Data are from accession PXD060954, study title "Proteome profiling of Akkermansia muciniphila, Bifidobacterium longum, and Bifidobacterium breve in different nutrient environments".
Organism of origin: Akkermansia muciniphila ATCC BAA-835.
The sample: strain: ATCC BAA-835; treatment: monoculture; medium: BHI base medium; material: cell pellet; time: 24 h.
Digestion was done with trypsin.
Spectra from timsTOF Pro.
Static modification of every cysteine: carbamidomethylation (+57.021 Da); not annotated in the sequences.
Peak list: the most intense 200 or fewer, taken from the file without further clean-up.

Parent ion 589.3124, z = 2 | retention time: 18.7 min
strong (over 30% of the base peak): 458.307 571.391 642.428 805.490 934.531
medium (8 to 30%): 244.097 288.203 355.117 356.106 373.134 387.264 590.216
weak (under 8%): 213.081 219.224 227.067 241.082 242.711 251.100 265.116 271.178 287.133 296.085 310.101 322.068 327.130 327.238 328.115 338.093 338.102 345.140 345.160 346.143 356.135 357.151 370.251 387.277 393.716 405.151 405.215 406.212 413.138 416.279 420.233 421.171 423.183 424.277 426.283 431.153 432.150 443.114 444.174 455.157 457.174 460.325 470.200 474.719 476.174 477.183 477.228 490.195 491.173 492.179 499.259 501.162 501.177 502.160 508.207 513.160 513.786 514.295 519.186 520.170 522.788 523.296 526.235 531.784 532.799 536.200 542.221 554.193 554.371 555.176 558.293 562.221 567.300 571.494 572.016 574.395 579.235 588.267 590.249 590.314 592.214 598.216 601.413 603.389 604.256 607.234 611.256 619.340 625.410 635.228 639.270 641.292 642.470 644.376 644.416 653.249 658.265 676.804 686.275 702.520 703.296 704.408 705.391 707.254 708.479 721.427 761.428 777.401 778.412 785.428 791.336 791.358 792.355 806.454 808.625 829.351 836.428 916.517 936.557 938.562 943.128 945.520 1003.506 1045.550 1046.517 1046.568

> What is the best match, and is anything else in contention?
DQEYALAVLR [99%]

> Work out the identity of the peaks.
288.203 y2; 458.307 y4; 571.391 y5; 642.428 y6; 805.490 y7; 934.531 y8; 373.134 b3; 536.200 b4; 607.234 b5; 791.358 b7; 1003.506 b9; 271.178 y2-NH3; 554.371 y5-NH3; 916.517 y8-H2O; 522.788 y9-H2O 2+; 227.067 b2-NH3; 356.106 b3-NH3; 703.296 b6-NH3; 345.140 a3; 579.235 a5; 421.171 QEY internal; 792.355 b7 isotope

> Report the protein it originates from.
Citramalate synthase (Amuc_2039, B2UP78), residues 155 to 164.

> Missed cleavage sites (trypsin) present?
The peptide contains none.

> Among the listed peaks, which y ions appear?
y2, y4, y5, y6, y7 and y8.